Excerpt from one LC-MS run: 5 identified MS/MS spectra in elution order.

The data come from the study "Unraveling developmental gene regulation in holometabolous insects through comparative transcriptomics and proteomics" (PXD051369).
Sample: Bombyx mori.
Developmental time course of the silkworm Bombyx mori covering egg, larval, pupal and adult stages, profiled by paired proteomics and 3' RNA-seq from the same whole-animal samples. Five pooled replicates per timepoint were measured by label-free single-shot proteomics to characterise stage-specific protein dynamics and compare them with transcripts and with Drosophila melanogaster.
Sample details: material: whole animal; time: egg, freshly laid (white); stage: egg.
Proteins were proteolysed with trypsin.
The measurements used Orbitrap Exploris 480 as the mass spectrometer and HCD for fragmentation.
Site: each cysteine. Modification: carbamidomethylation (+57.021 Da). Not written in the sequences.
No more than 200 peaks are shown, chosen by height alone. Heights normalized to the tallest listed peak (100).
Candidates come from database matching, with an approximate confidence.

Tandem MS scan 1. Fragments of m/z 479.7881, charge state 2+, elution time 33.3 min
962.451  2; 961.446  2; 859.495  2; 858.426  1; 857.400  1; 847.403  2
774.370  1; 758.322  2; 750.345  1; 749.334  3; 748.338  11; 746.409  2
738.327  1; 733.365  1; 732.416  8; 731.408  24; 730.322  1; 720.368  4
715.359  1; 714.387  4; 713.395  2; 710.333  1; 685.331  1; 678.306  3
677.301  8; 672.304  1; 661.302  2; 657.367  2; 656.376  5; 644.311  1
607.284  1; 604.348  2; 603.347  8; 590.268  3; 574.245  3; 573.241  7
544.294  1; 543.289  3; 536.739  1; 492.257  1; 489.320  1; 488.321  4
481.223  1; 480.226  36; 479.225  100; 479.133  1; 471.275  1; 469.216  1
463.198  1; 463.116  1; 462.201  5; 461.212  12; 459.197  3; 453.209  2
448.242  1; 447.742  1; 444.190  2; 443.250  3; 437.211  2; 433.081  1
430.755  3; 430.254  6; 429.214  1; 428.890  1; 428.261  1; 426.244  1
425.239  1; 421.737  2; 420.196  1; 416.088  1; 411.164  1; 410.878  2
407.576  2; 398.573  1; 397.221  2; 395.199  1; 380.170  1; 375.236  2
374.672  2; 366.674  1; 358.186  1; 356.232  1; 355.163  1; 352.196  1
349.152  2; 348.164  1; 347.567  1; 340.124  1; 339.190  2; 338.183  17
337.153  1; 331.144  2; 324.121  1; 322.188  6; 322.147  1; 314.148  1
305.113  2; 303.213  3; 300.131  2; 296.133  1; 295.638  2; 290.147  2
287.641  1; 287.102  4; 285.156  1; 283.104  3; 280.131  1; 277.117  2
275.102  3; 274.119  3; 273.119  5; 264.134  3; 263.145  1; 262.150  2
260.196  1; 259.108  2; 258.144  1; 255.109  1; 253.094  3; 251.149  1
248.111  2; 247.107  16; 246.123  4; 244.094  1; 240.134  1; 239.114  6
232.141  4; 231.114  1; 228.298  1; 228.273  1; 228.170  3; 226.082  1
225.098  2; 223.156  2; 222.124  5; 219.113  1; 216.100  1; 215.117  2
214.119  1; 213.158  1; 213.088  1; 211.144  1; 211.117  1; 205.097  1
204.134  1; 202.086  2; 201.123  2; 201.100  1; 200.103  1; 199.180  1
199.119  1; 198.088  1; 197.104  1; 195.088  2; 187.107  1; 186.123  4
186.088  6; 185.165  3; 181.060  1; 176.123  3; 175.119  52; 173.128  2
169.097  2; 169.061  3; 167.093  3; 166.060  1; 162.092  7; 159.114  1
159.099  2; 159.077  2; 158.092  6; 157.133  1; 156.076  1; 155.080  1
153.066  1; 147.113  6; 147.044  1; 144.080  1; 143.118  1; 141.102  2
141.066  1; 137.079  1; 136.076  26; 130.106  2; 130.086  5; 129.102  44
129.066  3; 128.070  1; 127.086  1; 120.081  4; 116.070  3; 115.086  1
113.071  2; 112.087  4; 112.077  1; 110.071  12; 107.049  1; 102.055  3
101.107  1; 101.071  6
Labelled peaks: 175.119 = y1 +R; 262.150 = y2 +S; 375.236 = y3 +I; 488.321 = y4 +L; 603.347 = y5 +D; 731.408 = y6 +Q; 859.495 = y7 +K; 430.254 = y7++; 228.170 = b2 +VK; 356.232 = b3 +Q; 158.092 = y1-NH3; 713.395 = y6-H2O; 714.387 = y6-NH3; 421.737 = y7-NH3++; 211.144 = b2-NH3; 471.275 = precursor-NH3++; 101.071 = imm(Q); 101.107 = imm(K); 112.087 = imm(R-NH3); 176.123 = y1 M+1; 430.755 = y7++ M+1; 489.320 = y4 M+1; 604.348 = y5 M+1; 732.416 = y6 M+1
Proposed sequence: VKQDLISR
Assignment confidence: 99%

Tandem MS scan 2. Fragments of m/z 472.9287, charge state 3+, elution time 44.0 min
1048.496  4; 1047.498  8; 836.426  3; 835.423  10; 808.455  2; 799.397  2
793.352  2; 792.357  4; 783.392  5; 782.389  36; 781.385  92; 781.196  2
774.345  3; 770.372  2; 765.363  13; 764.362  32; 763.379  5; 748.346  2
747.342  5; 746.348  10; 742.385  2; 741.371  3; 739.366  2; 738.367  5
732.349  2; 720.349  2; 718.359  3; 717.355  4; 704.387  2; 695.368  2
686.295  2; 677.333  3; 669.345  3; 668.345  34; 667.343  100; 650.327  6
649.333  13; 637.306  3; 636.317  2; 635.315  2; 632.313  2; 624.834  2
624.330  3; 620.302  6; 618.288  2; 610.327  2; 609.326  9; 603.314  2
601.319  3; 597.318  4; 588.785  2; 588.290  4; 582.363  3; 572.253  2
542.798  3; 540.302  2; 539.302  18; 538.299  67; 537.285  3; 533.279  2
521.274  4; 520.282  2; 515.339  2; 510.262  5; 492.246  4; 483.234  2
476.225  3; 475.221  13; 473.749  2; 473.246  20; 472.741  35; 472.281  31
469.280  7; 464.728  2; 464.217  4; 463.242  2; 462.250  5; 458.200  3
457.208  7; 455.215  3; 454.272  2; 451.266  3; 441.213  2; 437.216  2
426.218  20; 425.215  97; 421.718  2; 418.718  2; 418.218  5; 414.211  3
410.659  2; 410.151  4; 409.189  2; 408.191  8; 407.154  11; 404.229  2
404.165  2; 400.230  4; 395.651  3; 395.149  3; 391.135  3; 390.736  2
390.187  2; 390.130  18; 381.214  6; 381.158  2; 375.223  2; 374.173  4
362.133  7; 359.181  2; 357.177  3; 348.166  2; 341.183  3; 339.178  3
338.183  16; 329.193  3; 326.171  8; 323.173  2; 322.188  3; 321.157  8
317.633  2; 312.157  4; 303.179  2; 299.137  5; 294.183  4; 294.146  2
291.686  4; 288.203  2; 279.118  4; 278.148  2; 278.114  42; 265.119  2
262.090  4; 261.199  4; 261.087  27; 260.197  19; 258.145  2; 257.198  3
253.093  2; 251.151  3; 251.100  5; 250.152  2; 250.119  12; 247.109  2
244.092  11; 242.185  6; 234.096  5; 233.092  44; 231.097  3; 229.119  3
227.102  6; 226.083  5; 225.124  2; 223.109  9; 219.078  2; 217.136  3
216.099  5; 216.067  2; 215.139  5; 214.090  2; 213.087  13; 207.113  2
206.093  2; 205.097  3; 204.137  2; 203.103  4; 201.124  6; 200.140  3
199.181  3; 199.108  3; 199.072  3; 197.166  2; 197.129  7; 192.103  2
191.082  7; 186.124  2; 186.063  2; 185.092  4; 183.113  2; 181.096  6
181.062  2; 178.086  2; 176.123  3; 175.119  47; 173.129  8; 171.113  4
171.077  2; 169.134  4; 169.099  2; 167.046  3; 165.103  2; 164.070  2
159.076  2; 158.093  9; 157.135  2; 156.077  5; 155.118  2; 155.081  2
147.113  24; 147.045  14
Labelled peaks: 147.113 = y1 +K; 294.183 = y2 +F; 381.214 = y3 +S; 510.262 = y4 +E; 609.326 = y5 +V; 738.367 = y6 +E; 835.423 = y7 +P; 418.218 = y7++; 1047.498 = y9 +PD; 588.290 = y10++ +K; 242.185 = b2 +LK; 582.363 = b5 +KPD; 291.686 = b5++; 808.455 = b7 +PE; 454.272 = b8++ +V; 492.246 = y4-H2O; 720.349 = y6-H2O; 418.718 = y7++ M+1; 610.327 = y5 M+1; 739.366 = y6 M+1; 836.426 = y7 M+1; 1048.496 = y9 M+1
Proposed sequence: LKKPDPEVESFK
Assignment confidence: 90%
Likely interfering peptide: YNELSYR (2+, m/z 472.73): 175.119 = y1; 278.114 = b2; 338.183 = y2; 407.154 = b3; 425.215 = y3; 538.299 = y4; 667.343 = y5; 781.385 = y6

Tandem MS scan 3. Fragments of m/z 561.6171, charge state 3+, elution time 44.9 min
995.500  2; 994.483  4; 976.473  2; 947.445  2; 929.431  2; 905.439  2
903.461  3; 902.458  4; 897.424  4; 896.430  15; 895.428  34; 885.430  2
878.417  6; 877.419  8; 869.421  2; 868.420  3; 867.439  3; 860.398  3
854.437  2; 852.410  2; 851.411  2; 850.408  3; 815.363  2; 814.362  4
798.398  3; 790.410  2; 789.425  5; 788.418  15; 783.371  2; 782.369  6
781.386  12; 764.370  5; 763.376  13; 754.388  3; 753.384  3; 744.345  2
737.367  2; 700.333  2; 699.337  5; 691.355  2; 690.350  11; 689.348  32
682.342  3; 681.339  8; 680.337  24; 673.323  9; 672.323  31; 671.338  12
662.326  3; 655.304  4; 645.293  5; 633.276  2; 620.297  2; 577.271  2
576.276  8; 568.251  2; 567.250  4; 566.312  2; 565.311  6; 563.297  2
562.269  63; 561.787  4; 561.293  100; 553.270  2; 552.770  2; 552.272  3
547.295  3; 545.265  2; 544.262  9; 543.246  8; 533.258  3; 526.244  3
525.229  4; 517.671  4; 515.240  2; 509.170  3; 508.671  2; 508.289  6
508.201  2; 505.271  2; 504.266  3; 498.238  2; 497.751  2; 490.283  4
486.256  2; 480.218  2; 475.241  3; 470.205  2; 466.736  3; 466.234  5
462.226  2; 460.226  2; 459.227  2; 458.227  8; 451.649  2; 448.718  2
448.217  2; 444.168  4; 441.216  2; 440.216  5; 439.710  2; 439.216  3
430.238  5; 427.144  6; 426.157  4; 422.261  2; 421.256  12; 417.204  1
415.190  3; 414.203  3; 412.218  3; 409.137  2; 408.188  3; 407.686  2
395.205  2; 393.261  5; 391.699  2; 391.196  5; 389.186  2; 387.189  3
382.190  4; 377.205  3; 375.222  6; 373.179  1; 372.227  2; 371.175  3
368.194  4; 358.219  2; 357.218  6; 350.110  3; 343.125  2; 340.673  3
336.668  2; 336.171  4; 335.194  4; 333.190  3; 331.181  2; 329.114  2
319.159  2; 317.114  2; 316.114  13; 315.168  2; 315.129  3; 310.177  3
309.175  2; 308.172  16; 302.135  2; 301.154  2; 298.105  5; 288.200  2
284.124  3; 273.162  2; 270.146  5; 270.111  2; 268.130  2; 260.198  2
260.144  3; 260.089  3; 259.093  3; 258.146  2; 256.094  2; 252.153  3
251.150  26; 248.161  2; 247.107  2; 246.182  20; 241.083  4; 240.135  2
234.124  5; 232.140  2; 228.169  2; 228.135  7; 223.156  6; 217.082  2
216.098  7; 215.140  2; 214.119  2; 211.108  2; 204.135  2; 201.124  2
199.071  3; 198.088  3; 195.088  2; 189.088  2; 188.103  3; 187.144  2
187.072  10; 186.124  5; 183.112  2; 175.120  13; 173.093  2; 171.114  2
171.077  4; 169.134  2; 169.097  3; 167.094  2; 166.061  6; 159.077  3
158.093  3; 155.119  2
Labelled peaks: 246.182 = y2 +VK; 375.222 = y3 +E; 504.266 = y4 +E; 689.348 = y6 +QG; 788.418 = y7 +V; 902.458 = y8 +N; 459.227 = y13+++; 251.150 = b2 +LH; 308.172 = b3 +G; 421.256 = b4 +I; 508.289 = b5 +S; 565.311 = b6 +G; 680.337 = b7 +D; 340.673 = b7++; 781.386 = b8 +T; 391.196 = b8++; 895.428 = b9 +N; 448.217 = b9++; 497.751 = b10++ +V; 228.169 = y2-H2O; 357.218 = y3-H2O; 486.256 = y4-H2O; 544.262 = y5-NH3; 671.338 = y6-H2O; 672.323 = y6-NH3; 336.171 = y6-H2O++; 885.430 = y8-NH3; 490.283 = b5-H2O; 547.295 = b6-H2O; 662.326 = b7-H2O; 763.376 = b8-H2O; 382.190 = b8-H2O++; 877.419 = b9-H2O; 439.216 = b9-H2O++; 223.156 = a2; 393.261 = a4; 867.439 = a9; 159.077 = int GE-CO; 167.094 = int HG-CO; 171.114 = int GI; 183.112 = int IS-H2O; 186.124 = int NV-CO; 187.072 = int GE; 188.103 = int TN-CO; 189.088 = int DT-CO; 195.088 = int HG; 198.088 = int TN-H2O; 199.071 = int DT-H2O; 201.124 = int IS; 214.119 = int NV; 216.098 = int TN; 217.082 = int DT; 228.135 = int VQ; 240.135 = int GIS-H2O; 241.083 = int EE-H2O; 258.146 = int GIS; 259.093 = int EE; 260.089 = int SGD; 298.105 = int GEE-H2O; 315.129 = int QGE; 315.168 = int TNV; 316.114 = int GEE; 395.205 = int HGIS; 252.153 = b2 M+1; 309.175 = b3 M+1; 317.114 = int GEE M+1; 358.219 = y3-H2O M+1; 391.699 = b8++ M+1; 422.261 = b4 M+1; 448.718 = b9++ M+1; 505.271 = y4 M+1; 545.265 = y5-NH3 M+1; 566.312 = b6 M+1; 673.323 = y6-NH3 M+1; 681.339 = b7 M+1; 682.342 = b7 M+2; 690.350 = y6 M+1; 691.355 = y6 M+2; 789.425 = y7 M+1; 878.417 = b9-H2O M+1; 896.430 = b9 M+1; 903.461 = y8 M+1
Proposed sequence: LHGISGDTNVQGEEVK
Assignment confidence: 99%

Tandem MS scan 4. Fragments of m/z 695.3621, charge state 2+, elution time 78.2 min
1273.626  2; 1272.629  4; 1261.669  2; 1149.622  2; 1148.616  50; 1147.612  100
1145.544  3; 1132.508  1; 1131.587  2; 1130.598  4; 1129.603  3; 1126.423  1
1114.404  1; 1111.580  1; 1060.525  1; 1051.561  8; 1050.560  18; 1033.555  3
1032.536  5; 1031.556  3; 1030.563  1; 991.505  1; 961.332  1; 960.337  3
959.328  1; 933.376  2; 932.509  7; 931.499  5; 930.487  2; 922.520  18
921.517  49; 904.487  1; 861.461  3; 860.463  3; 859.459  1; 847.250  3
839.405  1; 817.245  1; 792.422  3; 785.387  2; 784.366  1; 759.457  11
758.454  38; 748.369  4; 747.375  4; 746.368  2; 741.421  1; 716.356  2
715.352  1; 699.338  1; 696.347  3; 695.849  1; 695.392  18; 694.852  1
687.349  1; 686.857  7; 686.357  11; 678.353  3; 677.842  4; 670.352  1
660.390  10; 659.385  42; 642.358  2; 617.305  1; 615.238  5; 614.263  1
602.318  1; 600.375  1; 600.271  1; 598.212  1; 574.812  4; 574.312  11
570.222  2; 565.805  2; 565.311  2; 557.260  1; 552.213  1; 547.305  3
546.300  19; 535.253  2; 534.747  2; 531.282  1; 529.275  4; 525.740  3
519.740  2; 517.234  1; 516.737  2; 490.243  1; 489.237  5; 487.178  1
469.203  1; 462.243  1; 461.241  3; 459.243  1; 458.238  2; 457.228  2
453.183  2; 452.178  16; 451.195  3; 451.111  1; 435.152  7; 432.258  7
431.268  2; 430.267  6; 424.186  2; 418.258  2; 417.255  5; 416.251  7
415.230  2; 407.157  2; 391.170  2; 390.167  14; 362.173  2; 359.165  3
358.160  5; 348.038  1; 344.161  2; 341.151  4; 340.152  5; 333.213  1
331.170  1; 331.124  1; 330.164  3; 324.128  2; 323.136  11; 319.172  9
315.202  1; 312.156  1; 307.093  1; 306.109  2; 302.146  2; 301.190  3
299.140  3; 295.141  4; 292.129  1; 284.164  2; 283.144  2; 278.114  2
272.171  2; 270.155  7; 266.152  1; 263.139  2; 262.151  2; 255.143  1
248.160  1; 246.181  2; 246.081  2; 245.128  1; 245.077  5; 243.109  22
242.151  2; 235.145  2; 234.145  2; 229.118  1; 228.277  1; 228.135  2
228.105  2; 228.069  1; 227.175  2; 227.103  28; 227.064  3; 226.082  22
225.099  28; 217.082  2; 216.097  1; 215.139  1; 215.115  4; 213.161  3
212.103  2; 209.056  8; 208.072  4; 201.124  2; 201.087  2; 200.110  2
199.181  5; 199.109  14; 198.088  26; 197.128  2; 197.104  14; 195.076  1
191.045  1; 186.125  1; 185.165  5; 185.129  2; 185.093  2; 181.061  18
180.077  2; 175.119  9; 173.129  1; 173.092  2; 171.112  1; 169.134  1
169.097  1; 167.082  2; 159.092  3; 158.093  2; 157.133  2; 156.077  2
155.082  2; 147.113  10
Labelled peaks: 175.119 = y1 +R; 262.151 = y2 +S; 319.172 = y3 +G; 432.258 = y4 +L; 546.300 = y5 +N; 659.385 = y6 +L; 758.454 = y7 +V; 921.517 = y8 +Y; 1050.560 = y9 +E; 1147.612 = y10 +P; 574.312 = y10++; 243.109 = b2 +QN; 469.203 = b4 +PE; 158.093 = y1-NH3; 245.128 = y2-NH3; 302.146 = y3-NH3; 415.230 = y4-NH3; 529.275 = y5-NH3; 642.358 = y6-NH3; 741.421 = y7-NH3; 904.487 = y8-NH3; 1129.603 = y10-H2O; 225.099 = b2-H2O; 226.082 = b2-NH3; 323.136 = b3-NH3; 451.195 = b4-H2O; 452.178 = b4-NH3; 614.263 = b5-H2O; 615.238 = b5-NH3; 215.115 = a2; 686.357 = precursor-H2O++; 171.112 = int LG; 185.165 = int VL-CO; 199.109 = int PE-CO; 212.103 = int NP; 213.161 = int VL; 227.103 = int PE; 228.135 = int LN; 235.145 = int YV-CO; 263.139 = int YV; 390.167 = int PEY; 489.237 = int PEYV; 602.318 = int PEYVL; 200.110 = int PE-CO M+1; 228.105 = int PE M+1; 391.170 = int PEY M+1; 453.183 = b4-NH3 M+1; 490.243 = int PEYV M+1; 547.305 = y5 M+1; 574.812 = y10++ M+1; 660.390 = y6 M+1; 686.857 = precursor-H2O++ M+1; 759.457 = y7 M+1; 922.520 = y8 M+1; 1051.561 = y9 M+1; 1148.616 = y10 M+1; 1149.622 = y10 M+2
Proposed sequence: QNPEYVLNLGSR
Assignment confidence: 99%

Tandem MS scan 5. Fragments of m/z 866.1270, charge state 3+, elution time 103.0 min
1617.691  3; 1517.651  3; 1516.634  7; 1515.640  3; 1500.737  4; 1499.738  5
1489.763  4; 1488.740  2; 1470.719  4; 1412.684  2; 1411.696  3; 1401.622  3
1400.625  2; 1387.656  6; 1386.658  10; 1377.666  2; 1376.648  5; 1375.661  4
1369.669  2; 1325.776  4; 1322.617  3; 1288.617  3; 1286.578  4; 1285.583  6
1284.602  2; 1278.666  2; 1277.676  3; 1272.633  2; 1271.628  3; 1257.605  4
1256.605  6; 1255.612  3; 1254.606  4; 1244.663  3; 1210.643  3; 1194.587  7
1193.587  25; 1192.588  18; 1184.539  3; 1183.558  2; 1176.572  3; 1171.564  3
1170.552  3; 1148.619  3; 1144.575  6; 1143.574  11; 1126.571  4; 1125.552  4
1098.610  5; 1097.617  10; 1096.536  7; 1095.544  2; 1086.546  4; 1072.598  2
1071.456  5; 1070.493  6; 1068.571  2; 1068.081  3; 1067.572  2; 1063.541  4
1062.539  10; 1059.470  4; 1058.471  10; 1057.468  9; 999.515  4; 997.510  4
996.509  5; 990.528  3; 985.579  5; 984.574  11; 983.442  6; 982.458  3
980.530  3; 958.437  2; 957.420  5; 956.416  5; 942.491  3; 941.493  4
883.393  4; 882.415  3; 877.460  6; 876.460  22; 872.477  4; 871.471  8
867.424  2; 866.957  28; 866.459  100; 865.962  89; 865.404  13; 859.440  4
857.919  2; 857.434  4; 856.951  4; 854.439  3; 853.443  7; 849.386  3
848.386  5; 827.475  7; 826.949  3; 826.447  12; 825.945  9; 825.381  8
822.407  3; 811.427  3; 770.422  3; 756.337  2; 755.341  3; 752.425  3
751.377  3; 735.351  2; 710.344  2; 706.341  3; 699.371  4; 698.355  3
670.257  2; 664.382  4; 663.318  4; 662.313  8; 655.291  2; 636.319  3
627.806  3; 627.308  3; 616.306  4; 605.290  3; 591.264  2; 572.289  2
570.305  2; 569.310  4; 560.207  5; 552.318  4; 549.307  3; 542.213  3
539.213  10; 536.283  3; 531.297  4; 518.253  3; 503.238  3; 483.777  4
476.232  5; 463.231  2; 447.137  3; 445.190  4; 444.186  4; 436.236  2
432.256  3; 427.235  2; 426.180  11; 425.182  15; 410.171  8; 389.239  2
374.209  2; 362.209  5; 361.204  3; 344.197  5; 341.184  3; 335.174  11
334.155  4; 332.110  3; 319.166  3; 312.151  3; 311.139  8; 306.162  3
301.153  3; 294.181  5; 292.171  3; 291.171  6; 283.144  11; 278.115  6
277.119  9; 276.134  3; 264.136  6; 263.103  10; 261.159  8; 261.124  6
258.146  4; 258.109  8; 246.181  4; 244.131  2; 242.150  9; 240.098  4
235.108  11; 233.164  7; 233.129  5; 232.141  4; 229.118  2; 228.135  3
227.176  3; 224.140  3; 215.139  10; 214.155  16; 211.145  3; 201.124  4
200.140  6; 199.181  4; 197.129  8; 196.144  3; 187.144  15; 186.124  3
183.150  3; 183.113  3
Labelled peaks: 389.239 = y3 +LEK; 699.371 = y5 +FY; 827.475 = y6 +K; 999.515 = y8 +GD; 1086.546 = y9 +S; 1143.574 = y10 +G; 572.289 = y10++; 1271.628 = y11 +Q; 636.319 = y11++; 1386.658 = y12 +D; 1499.738 = y13 +L; 1067.572 = y19++; 292.171 = b2 +KY; 463.231 = b4 +NG; 770.422 = b7 +PPL; 871.471 = b8 +T; 436.236 = b8++; 258.146 = y2-H2O; 341.184 = y5-H2O++; 1125.552 = y10-H2O; 1254.606 = y11-NH3; 627.308 = y11-H2O++; 627.806 = y11-NH3++; 427.235 = b8-H2O++; 483.777 = b9-H2O++; 876.460 = b17-H2O++; 872.477 = b8 M+1; 1068.081 = y19++ M+1; 1144.575 = y10 M+1; 1255.612 = y11-NH3 M+1; 1272.633 = y11 M+1; 1387.656 = y12 M+1; 1500.737 = y13 M+1
Proposed sequence: KYNGPPLTLLLDQGSGDKFYLEK
Assignment confidence: 90%
Likely interfering peptide: ITDDDLTMYWDDVK (2+, m/z 865.38): 215.139 = b2; 246.181 = y2; 445.190 = b4; 476.232 = y4; 662.313 = y5; 825.381 = y6; 956.416 = y7; 1057.468 = y8; 1170.552 = y9; 1285.583 = y10; 1515.640 = y12